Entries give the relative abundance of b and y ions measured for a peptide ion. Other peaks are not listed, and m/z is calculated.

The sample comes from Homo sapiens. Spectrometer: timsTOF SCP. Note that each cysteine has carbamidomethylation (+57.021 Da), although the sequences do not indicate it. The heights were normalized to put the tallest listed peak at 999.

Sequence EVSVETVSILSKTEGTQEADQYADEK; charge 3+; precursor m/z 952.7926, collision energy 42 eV
<peak mz="229.118" i="591"/> "b2+"
<peak mz="276.155" i="414"/> "y2+"
<peak mz="316.150" i="481"/> "b3+"
<peak mz="391.182" i="749"/> "y3+"
<peak mz="415.219" i="408"/> "b4+"
<peak mz="462.219" i="347"/> "y4+"
<peak mz="544.261" i="396"/> "b5+"
<peak mz="598.757" i="518"/> "y10++"
<peak mz="625.283" i="366"/> "y5+"
<peak mz="645.309" i="353"/> "b6+"
<peak mz="649.281" i="664"/> "y11++"
<peak mz="742.313" i="518"/> "y13++"
<peak mz="744.377" i="177"/> "b7+"
<peak mz="751.901" i="566"/> "b14++"
<peak mz="753.341" i="347"/> "y6+"
<peak mz="780.412" i="384"/> "b15++"
<peak mz="830.936" i="975"/> "b16++"
<peak mz="831.409" i="634"/> "b8+"
<peak mz="856.884" i="518"/> "y15++"
<peak mz="868.368" i="500"/> "y7+"
<peak mz="900.400" i="755"/> "y16++"
<peak mz="939.405" i="408"/> "y8+"
<peak mz="956.942" i="999"/> "y17++"
<peak mz="1013.484" i="372"/> "y18++"
<peak mz="1057.000" i="779"/> "y19++"
<peak mz="1068.448" i="329"/> "y9+"
<peak mz="1106.534" i="737"/> "y20++"
<peak mz="1144.610" i="183"/> "b11+"
<peak mz="1157.058" i="591"/> "y21++"
<peak mz="1196.507" i="487"/> "y10+"
<peak mz="1221.580" i="542"/> "y22++"
<peak mz="1314.630" i="530"/> "y24++"
<peak mz="1355.633" i="238"/> "b25++"

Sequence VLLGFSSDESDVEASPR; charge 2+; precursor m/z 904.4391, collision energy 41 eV
<peak mz="213.160" i="419"/> "b2+"
<peak mz="272.172" i="585"/> "y2+"
<peak mz="326.244" i="495"/> "b3+"
<peak mz="359.204" i="999"/> "y3+"
<peak mz="430.241" i="538"/> "y4+"
<peak mz="530.334" i="342"/> "b5+"
<peak mz="559.283" i="428"/> "y5+"
<peak mz="617.366" i="128"/> "b6+"
<peak mz="658.352" i="205"/> "y6+"
<peak mz="704.398" i="238"/> "b7+"
<peak mz="773.379" i="404"/> "y7+"
<peak mz="819.425" i="428"/> "b8+"
<peak mz="860.411" i="347"/> "y8+"
<peak mz="948.467" i="309"/> "b9+"
<peak mz="989.453" i="376"/> "y9+"
<peak mz="1104.480" i="423"/> "y10+"
<peak mz="1150.526" i="281"/> "b11+"
<peak mz="1191.512" i="195"/> "y11+"
<peak mz="1278.544" i="342"/> "y12+"
<peak mz="1482.634" i="328"/> "y14+"

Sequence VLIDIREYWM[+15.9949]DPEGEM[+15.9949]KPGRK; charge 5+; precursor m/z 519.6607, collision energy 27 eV
<peak mz="229.148" i="740"/> "y4++"
<peak mz="441.271" i="444"/> "b4+"
<peak mz="457.288" i="836"/> "y4+"
<peak mz="459.745" i="999"/> "y8++"
<peak mz="572.793" i="637"/> "y10++"
<peak mz="585.383" i="703"/> "y5+"
<peak mz="630.306" i="703"/> "y11++"
<peak mz="1002.562" i="385"/> "b8+"
<peak mz="1335.677" i="67"/> "b10+"

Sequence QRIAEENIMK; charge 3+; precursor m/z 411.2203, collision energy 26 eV
<peak mz="278.153" i="586"/> "y2+"
<peak mz="285.167" i="402"/> "b2+"
<peak mz="364.190" i="534"/> "b6++"
<peak mz="391.237" i="190"/> "y3+"
<peak mz="398.251" i="678"/> "b3+"
<peak mz="421.212" i="999"/> "b7++"
<peak mz="469.288" i="821"/> "b4+"
<peak mz="474.247" i="390"/> "y8++"
<peak mz="505.280" i="454"/> "y4+"
<peak mz="543.274" i="482"/> "b9++"
<peak mz="552.297" i="597"/> "y9++"
<peak mz="598.331" i="586"/> "b5+"
<peak mz="634.323" i="52"/> "y5+"
<peak mz="727.373" i="350"/> "b6+"
<peak mz="763.365" i="402"/> "y6+"
<peak mz="841.416" i="511"/> "b7+"

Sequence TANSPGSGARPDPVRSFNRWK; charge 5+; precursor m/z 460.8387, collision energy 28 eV
<peak mz="287.135" i="798"/> "b3+"
<peak mz="333.192" i="633"/> "y2+"
<peak mz="497.272" i="963"/> "y7++"
<peak mz="546.807" i="999"/> "y8++"
<peak mz="595.333" i="647"/> "y9++"
<peak mz="837.437" i="661"/> "y6+"

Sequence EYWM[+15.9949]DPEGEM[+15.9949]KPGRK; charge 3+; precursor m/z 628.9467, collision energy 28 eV
<peak mz="293.113" i="444"/> "b2+"
<peak mz="293.195" i="387"/> "y5++"
<peak mz="366.713" i="463"/> "y6++"
<peak mz="457.288" i="222"/> "y4+"
<peak mz="459.745" i="482"/> "y8++"
<peak mz="479.193" i="402"/> "b3+"
<peak mz="524.266" i="310"/> "y9++"
<peak mz="572.793" i="712"/> "y10++"
<peak mz="585.383" i="379"/> "y5+"
<peak mz="626.228" i="368"/> "b4+"
<peak mz="630.306" i="509"/> "y11++"
<peak mz="703.824" i="999"/> "y12++"
<peak mz="732.419" i="605"/> "y6+"
<peak mz="741.255" i="280"/> "b5+"
<peak mz="796.863" i="444"/> "y13++"
<peak mz="1024.372" i="256"/> "b8+"

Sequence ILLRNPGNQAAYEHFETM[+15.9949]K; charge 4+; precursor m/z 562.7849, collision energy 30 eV
<peak mz="395.196" i="496"/> "y3+"
<peak mz="404.687" i="999"/> "y6++"
<peak mz="469.208" i="948"/> "y7++"
<peak mz="496.361" i="372"/> "b4+"
<peak mz="524.238" i="839"/> "y4+"
<peak mz="539.312" i="547"/> "b10++"
<peak mz="550.740" i="663"/> "y8++"
<peak mz="586.258" i="875"/> "y9++"
<peak mz="610.404" i="496"/> "b5+"
<peak mz="621.777" i="569"/> "y10++"
<peak mz="671.307" i="408"/> "y5+"
<peak mz="685.806" i="940"/> "y11++"
<peak mz="764.478" i="831"/> "b7+"
<peak mz="808.366" i="160"/> "y6+"
<peak mz="878.521" i="824"/> "b8+"
<peak mz="937.408" i="787"/> "y7+"
<peak mz="1006.579" i="875"/> "b9+"

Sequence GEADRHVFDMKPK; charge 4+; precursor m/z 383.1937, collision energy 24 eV
<peak mz="244.166" i="999"/> "y2+"
<peak mz="333.651" i="360"/> "b6++"
<peak mz="372.261" i="416"/> "y3+"
<peak mz="373.135" i="488"/> "b4+"
<peak mz="383.202" i="368"/> "y6++"
<peak mz="514.233" i="815"/> "b9++"
<peak mz="579.316" i="663"/> "y9++"
<peak mz="618.328" i="855"/> "y5+"
<peak mz="666.295" i="456"/> "b6+"
<peak mz="765.364" i="368"/> "b7+"
<peak mz="765.396" i="711"/> "y6+"
<peak mz="912.432" i="607"/> "b8+"

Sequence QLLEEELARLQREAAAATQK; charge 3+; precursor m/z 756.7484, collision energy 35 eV
<peak mz="275.171" i="846"/> "y2+"
<peak mz="376.219" i="801"/> "y3+"
<peak mz="537.289" i="504"/> "y10++"
<peak mz="763.942" i="621"/> "y14++"
<peak mz="789.410" i="801"/> "y8+"
<peak mz="892.984" i="927"/> "y16++"
<peak mz="926.483" i="846"/> "b8+"
<peak mz="957.506" i="837"/> "y17++"
<peak mz="997.537" i="999"/> "b18++"
<peak mz="1014.048" i="828"/> "y18++"
<peak mz="1061.566" i="585"/> "b19++"
<peak mz="1070.590" i="378"/> "y19++"

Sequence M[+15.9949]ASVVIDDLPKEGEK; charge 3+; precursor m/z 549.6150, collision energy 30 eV
<peak mz="333.177" i="892"/> "y3+"
<peak mz="344.187" i="694"/> "y6++"
<peak mz="462.219" i="640"/> "y4+"
<peak mz="572.298" i="473"/> "y10++"
<peak mz="590.314" i="534"/> "y5+"
<peak mz="621.832" i="999"/> "y11++"
<peak mz="687.367" i="397"/> "y6+"
<peak mz="800.451" i="427"/> "y7+"
<peak mz="847.387" i="740"/> "b8+"
<peak mz="1143.589" i="435"/> "y10+"

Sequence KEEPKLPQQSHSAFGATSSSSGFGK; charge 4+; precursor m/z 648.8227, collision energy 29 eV
<peak mz="351.203" i="534"/> "y3+"
<peak mz="363.213" i="579"/> "b6++"
<peak mz="378.680" i="999"/> "y8++"
<peak mz="387.187" i="242"/> "b3+"
<peak mz="408.224" i="406"/> "y4+"
<peak mz="411.740" i="460"/> "b7++"
<peak mz="429.204" i="569"/> "y9++"
<peak mz="464.722" i="524"/> "y10++"
<peak mz="493.233" i="391"/> "y11++"
<peak mz="495.256" i="450"/> "y5+"
<peak mz="539.798" i="564"/> "b9++"
<peak mz="566.767" i="603"/> "y12++"
<peak mz="582.288" i="514"/> "y6+"
<peak mz="583.314" i="153"/> "b10++"
<peak mz="612.335" i="232"/> "b5+"
<peak mz="651.844" i="287"/> "b11++"
<peak mz="669.320" i="856"/> "y7+"
<peak mz="695.360" i="415"/> "b12++"
<peak mz="725.419" i="539"/> "b6+"
<peak mz="730.878" i="475"/> "b13++"
<peak mz="756.352" i="668"/> "y8+"
<peak mz="757.847" i="435"/> "y16++"
<peak mz="804.412" i="420"/> "b14++"
<peak mz="821.876" i="687"/> "y17++"
<peak mz="832.923" i="455"/> "b15++"
<peak mz="857.400" i="228"/> "y9+"
<peak mz="868.442" i="658"/> "b16++"
<peak mz="918.966" i="509"/> "b17++"
<peak mz="928.437" i="311"/> "y10+"
<peak mz="934.432" i="267"/> "y19++"
<peak mz="962.482" i="569"/> "b18++"
<peak mz="985.458" i="500"/> "y11+"
<peak mz="1132.527" i="198"/> "y12+"

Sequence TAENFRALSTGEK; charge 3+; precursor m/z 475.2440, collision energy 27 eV
<peak mz="333.177" i="297"/> "y3+"
<peak mz="434.225" i="136"/> "y4+"
<peak mz="504.777" i="161"/> "y9++"
<peak mz="521.257" i="359"/> "y5+"
<peak mz="561.799" i="915"/> "y10++"
<peak mz="626.320" i="658"/> "y11++"
<peak mz="634.341" i="113"/> "y6+"
<peak mz="661.839" i="999"/> "y12++"
<peak mz="705.378" i="96"/> "y7+"
<peak mz="790.384" i="71"/> "b7+"
<peak mz="861.479" i="88"/> "y8+"
<peak mz="990.500" i="58"/> "b9+"
<peak mz="1008.547" i="69"/> "y9+"
<peak mz="1122.590" i="101"/> "y10+"
<peak mz="1148.569" i="34"/> "b11+"